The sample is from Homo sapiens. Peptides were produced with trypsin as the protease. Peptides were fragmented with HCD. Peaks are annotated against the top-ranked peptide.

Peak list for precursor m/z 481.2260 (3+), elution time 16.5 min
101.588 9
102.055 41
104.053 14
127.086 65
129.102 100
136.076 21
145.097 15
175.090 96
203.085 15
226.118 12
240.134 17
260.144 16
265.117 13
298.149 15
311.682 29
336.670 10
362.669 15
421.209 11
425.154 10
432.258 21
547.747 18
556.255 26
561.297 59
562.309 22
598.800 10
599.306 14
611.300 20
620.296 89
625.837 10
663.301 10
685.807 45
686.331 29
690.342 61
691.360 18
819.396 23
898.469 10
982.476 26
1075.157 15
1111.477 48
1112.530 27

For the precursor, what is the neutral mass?
Applying (m/z − 1.00728) × 3 yields 1440.656 Da.

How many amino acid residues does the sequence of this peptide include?
Number of residues: 11.

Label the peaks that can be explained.
y3 432.258
y4 561.297
y5 690.342
y6 819.396
y8 1111.477
y8 2+ 556.255
y9 2+ 620.296
y10 2+ 685.807
b2 203.085
y1-H2O 129.102
y5-H2O 2+ 336.670
y9-H2O 2+ 611.300
a2 175.090
MK internal 260.144
KEY internal 421.209
E immonium 102.055
M immonium 104.053
Y immonium 136.076

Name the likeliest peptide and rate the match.
AMKEYEEEERK
Match confidence: confident
Runners-up: none close

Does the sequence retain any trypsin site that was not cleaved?
The missed-cleavage count is 2, with no cut after K3 and R10.

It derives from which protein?
Hsp90 co-chaperone Cdc37 (CDC37, Q16543), residues 274 to 284.